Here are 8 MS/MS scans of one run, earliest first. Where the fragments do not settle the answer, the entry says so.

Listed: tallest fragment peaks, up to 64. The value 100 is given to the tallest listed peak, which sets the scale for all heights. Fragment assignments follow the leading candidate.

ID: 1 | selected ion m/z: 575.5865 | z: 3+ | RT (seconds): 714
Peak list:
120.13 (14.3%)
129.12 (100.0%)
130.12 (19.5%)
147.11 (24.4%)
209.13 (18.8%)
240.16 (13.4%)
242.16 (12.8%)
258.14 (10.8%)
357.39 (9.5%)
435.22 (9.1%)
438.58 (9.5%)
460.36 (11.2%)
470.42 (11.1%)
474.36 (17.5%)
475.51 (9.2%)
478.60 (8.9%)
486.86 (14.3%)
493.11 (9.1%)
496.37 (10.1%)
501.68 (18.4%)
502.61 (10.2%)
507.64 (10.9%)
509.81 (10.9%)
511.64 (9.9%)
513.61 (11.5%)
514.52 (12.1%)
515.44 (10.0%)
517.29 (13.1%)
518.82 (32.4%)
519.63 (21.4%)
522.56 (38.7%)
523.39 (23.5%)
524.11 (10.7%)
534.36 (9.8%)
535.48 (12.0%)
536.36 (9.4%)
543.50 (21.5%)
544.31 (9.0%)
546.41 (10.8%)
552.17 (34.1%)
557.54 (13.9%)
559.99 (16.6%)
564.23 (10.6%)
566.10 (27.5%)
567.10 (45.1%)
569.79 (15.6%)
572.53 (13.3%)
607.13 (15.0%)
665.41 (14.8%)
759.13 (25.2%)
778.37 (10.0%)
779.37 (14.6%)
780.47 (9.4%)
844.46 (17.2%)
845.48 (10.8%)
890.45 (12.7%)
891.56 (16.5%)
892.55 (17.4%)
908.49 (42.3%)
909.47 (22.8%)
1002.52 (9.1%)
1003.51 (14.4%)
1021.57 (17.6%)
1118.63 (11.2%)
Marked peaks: 147.11 is y1 +K | 435.22 is y3 +C[Carbamidomethyl]Q | 564.23 is y4 +E | 665.41 is y5 +T | 778.37 is y6 +L | 1021.57 is y8 +DQ | 511.64 is y8^2 | 1118.63 is y9 +P | 559.99 is y9^2 | 759.13 is y12^2 +C[Carbamidomethyl]TH | 552.17 is y13^3 +H | 209.13 is b2 +AH | 607.13 is b5 +C[Carbamidomethyl]TH | 474.36 is b8^2 +PDQ | 129.12 is y1-H2O | 258.14 is y2-NH3 | 569.79 is parent-H2O^3
Candidate peptides:
- AHC[Carbamidomethyl]THPDQLTEC[Carbamidomethyl]QK, 99%
Theoretical neutral mass: 1723.7406 Da

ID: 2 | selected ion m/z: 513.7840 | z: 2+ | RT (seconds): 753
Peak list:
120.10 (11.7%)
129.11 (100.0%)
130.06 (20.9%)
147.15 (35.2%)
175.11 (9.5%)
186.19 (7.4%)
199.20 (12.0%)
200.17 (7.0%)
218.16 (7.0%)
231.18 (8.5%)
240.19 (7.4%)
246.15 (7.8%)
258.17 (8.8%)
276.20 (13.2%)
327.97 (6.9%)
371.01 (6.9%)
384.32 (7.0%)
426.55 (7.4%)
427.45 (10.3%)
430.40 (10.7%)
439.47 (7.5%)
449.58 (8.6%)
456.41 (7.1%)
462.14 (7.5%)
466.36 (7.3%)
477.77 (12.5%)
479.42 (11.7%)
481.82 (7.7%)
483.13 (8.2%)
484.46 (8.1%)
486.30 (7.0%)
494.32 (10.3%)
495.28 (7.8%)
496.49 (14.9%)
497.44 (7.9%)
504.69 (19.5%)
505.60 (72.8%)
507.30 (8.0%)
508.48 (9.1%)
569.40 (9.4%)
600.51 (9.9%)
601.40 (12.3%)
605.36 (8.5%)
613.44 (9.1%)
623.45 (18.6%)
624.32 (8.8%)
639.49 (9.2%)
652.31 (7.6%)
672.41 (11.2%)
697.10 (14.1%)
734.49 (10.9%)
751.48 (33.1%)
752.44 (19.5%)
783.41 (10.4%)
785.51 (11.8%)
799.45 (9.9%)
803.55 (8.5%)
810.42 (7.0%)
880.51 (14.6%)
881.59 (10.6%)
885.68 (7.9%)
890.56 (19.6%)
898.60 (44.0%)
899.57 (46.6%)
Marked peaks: 147.15 is y1 +K | 494.32 is y4 +FAE | 623.45 is y5 +E | 751.48 is y6 +K | 898.60 is y7 +F | 880.51 is b7 | 129.11 is y1-H2O | 605.36 is y5-H2O | 734.49 is b6-NH3 | 258.17 is b2-H2O or y2-H2O | 276.20 is y2 or b2 | 504.69 is parent-H2O^2 | 120.10 is imm. F | 624.32 is y5 iso1 | 752.44 is y6 iso1 | 881.59 is b7 iso1
Candidate peptides:
- KFKEFAEK, 95%
Theoretical neutral mass: 1025.5546 Da

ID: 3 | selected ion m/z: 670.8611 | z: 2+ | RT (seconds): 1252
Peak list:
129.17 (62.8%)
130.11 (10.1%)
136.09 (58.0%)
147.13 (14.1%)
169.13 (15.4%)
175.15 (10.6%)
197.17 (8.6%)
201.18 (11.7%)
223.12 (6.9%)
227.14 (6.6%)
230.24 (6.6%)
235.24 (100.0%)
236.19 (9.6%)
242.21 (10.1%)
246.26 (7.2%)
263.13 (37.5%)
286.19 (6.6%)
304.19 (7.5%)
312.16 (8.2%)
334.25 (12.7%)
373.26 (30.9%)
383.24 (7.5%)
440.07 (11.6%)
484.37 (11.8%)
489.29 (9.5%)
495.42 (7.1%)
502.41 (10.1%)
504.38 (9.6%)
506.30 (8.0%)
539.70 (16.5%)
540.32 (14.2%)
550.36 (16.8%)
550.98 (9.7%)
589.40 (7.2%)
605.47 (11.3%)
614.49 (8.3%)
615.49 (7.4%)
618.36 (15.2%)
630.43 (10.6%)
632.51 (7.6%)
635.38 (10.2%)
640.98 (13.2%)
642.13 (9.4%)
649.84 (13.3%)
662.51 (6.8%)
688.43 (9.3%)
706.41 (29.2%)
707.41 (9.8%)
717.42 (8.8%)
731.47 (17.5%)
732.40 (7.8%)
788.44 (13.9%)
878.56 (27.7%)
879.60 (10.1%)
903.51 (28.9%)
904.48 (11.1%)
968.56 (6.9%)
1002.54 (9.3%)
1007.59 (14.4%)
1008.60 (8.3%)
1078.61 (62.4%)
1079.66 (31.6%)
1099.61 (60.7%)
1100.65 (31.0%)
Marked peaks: 175.15 is y1 +R | 246.26 is y2 +A | 489.29 is y5 +GGE | 618.36 is y6 +E | 717.42 is y7 +V | 788.44 is y8 +A | 903.51 is y9 +D | 1002.54 is y10 +V | 1099.61 is y11 +P | 550.36 is y11^2 | 614.49 is y12^2 +K | 242.21 is b2 +LK | 706.41 is b7-NH3 | 1078.61 is b11-NH3 | 707.41 is b7-NH3 iso1 | 904.48 is y9 iso1 | 1079.66 is b11-NH3 iso1 | 1100.65 is y11 iso1
Candidate peptides:
- LKPVDAVEGGEAR, 99%
Theoretical neutral mass: 1339.7096 Da

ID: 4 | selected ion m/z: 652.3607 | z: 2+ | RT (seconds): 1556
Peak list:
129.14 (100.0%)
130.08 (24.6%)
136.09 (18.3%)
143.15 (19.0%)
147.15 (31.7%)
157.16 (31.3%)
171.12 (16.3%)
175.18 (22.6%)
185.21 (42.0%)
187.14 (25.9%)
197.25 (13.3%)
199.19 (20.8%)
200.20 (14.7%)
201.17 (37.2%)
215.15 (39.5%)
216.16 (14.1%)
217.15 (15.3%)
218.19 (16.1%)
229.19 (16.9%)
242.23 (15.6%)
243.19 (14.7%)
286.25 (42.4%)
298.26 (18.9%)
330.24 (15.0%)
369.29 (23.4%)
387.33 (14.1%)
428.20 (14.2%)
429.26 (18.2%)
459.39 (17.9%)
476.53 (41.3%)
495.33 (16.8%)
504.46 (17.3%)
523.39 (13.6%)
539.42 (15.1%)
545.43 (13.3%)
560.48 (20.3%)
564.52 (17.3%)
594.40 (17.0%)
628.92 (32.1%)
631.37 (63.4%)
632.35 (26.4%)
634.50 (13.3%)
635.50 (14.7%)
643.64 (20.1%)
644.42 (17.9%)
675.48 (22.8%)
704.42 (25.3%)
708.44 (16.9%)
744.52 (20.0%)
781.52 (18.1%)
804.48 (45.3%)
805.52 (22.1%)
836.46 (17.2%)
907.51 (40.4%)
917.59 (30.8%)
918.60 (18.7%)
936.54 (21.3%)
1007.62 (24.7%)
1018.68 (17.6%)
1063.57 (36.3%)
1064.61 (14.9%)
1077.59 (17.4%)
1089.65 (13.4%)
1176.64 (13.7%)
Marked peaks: 147.15 is y1 +K | 459.39 is y4 +LAK | 675.48 is y6 +TD | 804.48 is y7 +E | 917.59 is y8 +I | 1018.68 is y9 +T | 1089.65 is y10 +A | 545.43 is y10^2 | 215.15 is b2 +VD | 286.25 is b3 +A | 387.33 is b4 +T | 129.14 is y1-H2O | 369.29 is b4-H2O | 187.14 is a2 | 643.64 is parent-H2O^2 | 805.52 is y7 iso1 | 918.60 is y8 iso1
Candidate peptides:
- VDATIETDLAKK, 80%

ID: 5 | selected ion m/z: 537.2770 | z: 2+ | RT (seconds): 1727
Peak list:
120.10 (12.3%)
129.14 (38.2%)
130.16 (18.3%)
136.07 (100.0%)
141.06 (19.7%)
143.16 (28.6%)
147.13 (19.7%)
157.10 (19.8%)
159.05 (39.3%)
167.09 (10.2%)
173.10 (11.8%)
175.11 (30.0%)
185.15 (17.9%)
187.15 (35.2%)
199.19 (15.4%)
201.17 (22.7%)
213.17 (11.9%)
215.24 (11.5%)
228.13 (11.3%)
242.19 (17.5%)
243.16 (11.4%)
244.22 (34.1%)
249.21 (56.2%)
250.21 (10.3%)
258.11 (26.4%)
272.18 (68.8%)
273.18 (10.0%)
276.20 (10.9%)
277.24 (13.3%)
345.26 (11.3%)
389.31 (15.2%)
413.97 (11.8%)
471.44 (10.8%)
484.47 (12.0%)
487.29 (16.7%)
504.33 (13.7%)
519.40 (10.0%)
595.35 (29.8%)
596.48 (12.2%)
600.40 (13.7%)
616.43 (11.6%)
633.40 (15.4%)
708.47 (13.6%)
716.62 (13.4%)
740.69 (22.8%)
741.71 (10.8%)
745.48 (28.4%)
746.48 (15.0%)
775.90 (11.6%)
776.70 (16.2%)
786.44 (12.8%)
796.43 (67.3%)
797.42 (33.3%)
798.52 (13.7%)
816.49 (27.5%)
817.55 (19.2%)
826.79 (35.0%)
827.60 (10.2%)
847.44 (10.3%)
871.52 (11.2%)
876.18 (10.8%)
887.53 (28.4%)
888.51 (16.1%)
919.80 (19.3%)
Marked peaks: 147.13 is y1 +K | 276.20 is y2 +E | 389.31 is y3 +L | 616.43 is y5 +NL | 745.48 is y6 +E | 816.49 is y7 +A | 887.53 is y8 +A | 187.15 is b2 +AD | 258.11 is b3 +A | 129.14 is y1-H2O | 159.05 is a2 | 746.48 is y6 iso1 | 888.51 is y8 iso1
Candidate peptides:
- ADAAENLLEK, 95%
Theoretical neutral mass: 1072.5401 Da

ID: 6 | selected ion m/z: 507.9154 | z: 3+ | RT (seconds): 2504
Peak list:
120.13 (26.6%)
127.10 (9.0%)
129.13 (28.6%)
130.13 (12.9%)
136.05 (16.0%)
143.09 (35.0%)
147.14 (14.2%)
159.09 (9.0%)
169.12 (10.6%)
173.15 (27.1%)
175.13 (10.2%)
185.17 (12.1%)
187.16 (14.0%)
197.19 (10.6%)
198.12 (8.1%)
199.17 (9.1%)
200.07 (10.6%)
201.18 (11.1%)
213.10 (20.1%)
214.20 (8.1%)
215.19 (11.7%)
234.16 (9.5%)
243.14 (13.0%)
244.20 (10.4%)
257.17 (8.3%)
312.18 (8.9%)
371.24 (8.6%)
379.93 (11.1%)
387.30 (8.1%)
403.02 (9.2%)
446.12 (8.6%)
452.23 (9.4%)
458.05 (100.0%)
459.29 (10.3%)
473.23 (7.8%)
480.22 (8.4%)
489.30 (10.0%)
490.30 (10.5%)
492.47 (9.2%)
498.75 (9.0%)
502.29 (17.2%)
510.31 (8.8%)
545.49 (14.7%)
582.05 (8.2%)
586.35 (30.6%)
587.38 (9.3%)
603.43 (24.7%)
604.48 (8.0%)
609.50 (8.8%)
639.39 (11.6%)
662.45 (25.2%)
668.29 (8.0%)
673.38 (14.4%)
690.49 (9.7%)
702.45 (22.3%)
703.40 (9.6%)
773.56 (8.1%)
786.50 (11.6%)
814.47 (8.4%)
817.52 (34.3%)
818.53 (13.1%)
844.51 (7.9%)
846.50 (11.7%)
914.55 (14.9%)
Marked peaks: no assignments
Candidate peptides: none found

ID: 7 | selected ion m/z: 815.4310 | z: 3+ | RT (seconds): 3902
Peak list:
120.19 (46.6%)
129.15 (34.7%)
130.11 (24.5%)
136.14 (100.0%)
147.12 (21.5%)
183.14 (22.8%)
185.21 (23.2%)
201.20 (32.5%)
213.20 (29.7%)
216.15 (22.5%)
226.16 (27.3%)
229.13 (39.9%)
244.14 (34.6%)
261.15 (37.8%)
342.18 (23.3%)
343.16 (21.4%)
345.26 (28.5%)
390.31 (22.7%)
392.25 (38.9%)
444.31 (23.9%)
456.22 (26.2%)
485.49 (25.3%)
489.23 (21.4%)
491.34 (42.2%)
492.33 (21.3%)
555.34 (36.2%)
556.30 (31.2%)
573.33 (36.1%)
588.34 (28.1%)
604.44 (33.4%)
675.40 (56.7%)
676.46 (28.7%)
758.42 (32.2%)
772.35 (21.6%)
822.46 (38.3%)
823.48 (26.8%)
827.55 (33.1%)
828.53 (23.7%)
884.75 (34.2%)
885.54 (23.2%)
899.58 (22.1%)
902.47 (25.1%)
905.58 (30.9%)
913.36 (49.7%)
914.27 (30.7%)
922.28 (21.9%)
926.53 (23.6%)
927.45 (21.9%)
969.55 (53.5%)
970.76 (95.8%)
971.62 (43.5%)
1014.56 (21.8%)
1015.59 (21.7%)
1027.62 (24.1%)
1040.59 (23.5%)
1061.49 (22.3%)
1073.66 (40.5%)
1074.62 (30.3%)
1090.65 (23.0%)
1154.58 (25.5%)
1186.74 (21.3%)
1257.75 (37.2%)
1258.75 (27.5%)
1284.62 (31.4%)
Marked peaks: 147.12 is y1 +K | 444.31 is y4 +PEA | 827.55 is y7 +INR | 926.53 is y8 +V | 1073.66 is y9 +F | 1186.74 is y10 +L | 1257.75 is y11 +A | 884.75 is y16^2 | 913.36 is y17^2 +G | 970.76 is y18^2 +D | 229.13 is b2 +LD | 392.25 is b3 +Y | 902.47 is b8 | 129.15 is y1-H2O | 1014.56 is b9-NH3 | 1040.59 is b19-H2O^2 | 201.20 is a2 | 120.19 is imm. F | 136.14 is imm. Y | 1074.62 is y9 iso1 | 1258.75 is y11 iso1
Candidate peptides:
- LDYLDGPQEGVALFVINRPEAK, 99%
Theoretical neutral mass: 2443.2747 Da

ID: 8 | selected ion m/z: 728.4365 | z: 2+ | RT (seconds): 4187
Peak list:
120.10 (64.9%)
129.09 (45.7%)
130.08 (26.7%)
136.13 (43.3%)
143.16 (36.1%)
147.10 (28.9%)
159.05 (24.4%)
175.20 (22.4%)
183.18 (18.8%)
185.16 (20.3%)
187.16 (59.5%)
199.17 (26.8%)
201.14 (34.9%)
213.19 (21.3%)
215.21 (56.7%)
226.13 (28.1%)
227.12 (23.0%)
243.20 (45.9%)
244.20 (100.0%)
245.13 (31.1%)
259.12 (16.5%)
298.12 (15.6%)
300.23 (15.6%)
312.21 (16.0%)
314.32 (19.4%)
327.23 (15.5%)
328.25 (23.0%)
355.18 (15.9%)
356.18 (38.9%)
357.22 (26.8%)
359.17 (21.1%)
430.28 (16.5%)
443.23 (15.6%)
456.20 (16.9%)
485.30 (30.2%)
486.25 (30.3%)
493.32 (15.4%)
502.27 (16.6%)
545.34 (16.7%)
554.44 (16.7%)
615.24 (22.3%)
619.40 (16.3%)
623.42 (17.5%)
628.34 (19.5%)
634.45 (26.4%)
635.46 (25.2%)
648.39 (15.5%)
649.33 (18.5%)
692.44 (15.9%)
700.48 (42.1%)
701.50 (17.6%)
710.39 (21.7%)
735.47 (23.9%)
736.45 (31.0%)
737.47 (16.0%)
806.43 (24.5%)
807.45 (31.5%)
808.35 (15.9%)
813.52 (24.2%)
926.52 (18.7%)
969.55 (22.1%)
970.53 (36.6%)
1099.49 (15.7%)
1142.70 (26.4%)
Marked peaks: 147.10 is y1 +K | 502.27 is y4 +LIE | 700.48 is y6 +PT | 813.52 is y7 +L | 926.52 is y8 +L | 1142.70 is y10 +SE | 215.21 is b2 +TL | 314.32 is b3 +V | 129.09 is y1-H2O | 259.12 is y2-NH3 | 187.16 is a2 | 701.50 is y6 iso1
Candidate peptides:
- TLVSELLPTLIEK, 95%
Theoretical neutral mass: 1454.8596 Da

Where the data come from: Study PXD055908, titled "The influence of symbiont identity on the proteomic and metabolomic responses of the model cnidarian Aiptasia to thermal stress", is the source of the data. Sample source (organism): Exaiptasia diaphana. The sample: material: host tissue fraction (symbionts removed). Protease used: trypsin. The peptide ions were fragmented by HCD; the mass spectrometer was Orbitrap Fusion Lumos. Fragments were measured at unit resolution, so match them within 0.5 m/z.